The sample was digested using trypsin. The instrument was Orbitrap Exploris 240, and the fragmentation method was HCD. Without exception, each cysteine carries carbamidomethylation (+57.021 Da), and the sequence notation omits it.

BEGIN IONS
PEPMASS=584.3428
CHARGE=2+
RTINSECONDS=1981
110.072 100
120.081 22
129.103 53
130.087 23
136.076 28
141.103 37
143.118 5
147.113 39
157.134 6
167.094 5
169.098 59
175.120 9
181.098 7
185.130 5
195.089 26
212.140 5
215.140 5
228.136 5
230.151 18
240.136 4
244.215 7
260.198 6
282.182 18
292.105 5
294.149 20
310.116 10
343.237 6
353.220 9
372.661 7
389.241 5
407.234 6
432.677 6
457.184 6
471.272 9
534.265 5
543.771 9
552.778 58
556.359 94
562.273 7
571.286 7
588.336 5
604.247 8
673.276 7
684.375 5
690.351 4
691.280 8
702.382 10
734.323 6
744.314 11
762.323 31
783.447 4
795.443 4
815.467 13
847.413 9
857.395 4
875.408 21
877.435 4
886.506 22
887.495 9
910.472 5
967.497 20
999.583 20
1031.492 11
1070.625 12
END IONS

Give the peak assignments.
b2 = 169.098, y1-H2O = 129.103, y1 = 147.113, a2 = 141.103, y1-NH3 = 130.087, y8 = 886.506, y9 = 999.583, b3 = 282.182, y7 = 815.467, y10 = 1070.625, y6 = 702.382, b4 = 353.220, y3 = 389.241, y5 = 588.336, y6-H2O = 684.375

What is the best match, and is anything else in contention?
PALALNAQIEK - 0.98

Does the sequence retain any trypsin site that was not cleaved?
None.

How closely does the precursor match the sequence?
+4.4 ppm, based on a calculated m/z of 584.3402.

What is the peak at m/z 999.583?
That peak, m/z 999.583, is y9: the last 9 residues (LALNAQIEK), charge 1+.